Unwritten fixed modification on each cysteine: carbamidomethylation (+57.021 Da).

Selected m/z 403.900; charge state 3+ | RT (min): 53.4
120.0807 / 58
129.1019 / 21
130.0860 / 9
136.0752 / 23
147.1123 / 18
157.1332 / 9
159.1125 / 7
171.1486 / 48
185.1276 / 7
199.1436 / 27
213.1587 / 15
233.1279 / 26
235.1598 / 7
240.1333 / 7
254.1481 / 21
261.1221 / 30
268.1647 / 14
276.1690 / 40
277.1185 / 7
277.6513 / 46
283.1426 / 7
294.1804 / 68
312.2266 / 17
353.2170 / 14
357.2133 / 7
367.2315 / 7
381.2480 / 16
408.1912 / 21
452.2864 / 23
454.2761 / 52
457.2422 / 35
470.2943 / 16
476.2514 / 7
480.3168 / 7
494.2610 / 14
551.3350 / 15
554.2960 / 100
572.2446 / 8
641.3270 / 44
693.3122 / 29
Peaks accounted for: {"y1 +K": 147.1123, "y2 +F": 294.1804, "y3 +Y": 457.2422, "y4 +P": 554.2960, "y4^2": 277.6513, "y5 +S": 641.3270, "b2 +VV": 199.1436, "b3 +L": 312.2266, "b5 +AS": 470.2943, "y1-18": 129.1019, "y1-17": 130.0860, "y2-18": 276.1690, "b5-18": 452.2864, "a2": 171.1486, "internal-LA-28": 157.1332, "internal-LA": 185.1276, "internal-VL": 213.1587, "internal-PY-28": 233.1279, "internal-PY": 261.1221, "internal-PYF": 408.1912, "imm. F": 120.0807, "imm. Y": 136.0752}
Best candidate: VVLASVSPYFK [99%]
Modifications: none
Intensity explained: 74%
Cleavages seen: 8 of 10
Protein match: Kelch-like protein 28 (KLHL28, Q9NXS3)
Protein positions: 51-61
Taxon: Homo sapiens
Neutral mass: 1208.678 Da

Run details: Biological source: Homo sapiens. Proteins were cut into peptides with trypsin. Fragmentation type: HCD.